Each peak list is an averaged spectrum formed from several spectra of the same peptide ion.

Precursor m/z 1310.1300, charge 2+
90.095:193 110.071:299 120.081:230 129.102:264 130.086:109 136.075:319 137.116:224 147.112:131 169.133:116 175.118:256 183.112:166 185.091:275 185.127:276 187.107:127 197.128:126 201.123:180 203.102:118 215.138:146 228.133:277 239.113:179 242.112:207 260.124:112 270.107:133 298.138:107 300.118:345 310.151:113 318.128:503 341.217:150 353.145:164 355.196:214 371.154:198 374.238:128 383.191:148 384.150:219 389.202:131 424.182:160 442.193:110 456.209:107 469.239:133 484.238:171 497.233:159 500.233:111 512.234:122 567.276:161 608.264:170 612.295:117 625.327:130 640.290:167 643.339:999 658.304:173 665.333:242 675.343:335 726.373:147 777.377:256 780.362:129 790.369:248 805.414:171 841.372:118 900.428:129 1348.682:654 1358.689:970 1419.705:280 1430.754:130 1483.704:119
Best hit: TTDVTGTIELPEGVEM[+57.0215]VM[+15.9949]PGDNIK, probability 0.75 or TTDVTGTIELPEGVE[+57.0215]MVM[+15.9949]PGDNIK, probability 0.05 or TTDVTGTIELPE[+57.0215]GVEMVM[+15.9949]PGDNIK, probability 0.05
Fragment annotation for the leading candidate:
90.095 193 none
110.071 299 none
120.081 230 none
129.102 264 y_1-H2O
130.086 109 y_1-NH3
136.075 319 none
137.116 224 none
147.112 131 y_1
169.133 116 none
175.118 256 none
183.112 166 none
185.091 275 b_2-H2O
185.127 276 none
187.107 127 none
197.128 126 none
201.123 180 none
203.102 118 b_2
215.138 146 none
228.133 277 none
239.113 179 none
242.112 207 internal-TGT-H2O
260.124 112 internal-TGT
270.107 133 internal-PGD
298.138 107 none
300.118 345 b_3-H2O
310.151 113 none
318.128 503 b_3
341.217 150 none
353.145 164 none
355.196 214 none
371.154 198 none
374.238 128 y_3
383.191 148 internal-PEGV
384.150 219 internal-PGDN
389.202 131 none
424.182 160 none
442.193 110 none
456.209 107 none
469.239 133 none
484.238 171 none
497.233 159 internal-PGDNI
500.233 111 b_5-H2O
512.234 122 internal-PEGVE
567.276 161 none
608.264 170 none
612.295 117 none
625.327 130 y_6-H2O
640.290 167 none
643.339 999 y_6
658.304 173 b_7-H2O
665.333 242 none
675.343 335 none
726.373 147 y_7-CH4SO
777.377 256 none
780.362 129 none
790.369 248 y_7
805.414 171 none
841.372 118 none
900.428 129 b_9-H2O
1348.682 654 none
1358.689 970 none
1419.705 280 none
1430.754 130 none
1483.704 119 none

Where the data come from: Material from Escherichia coli was analysed. The technique used to fragment the peptides was HCD.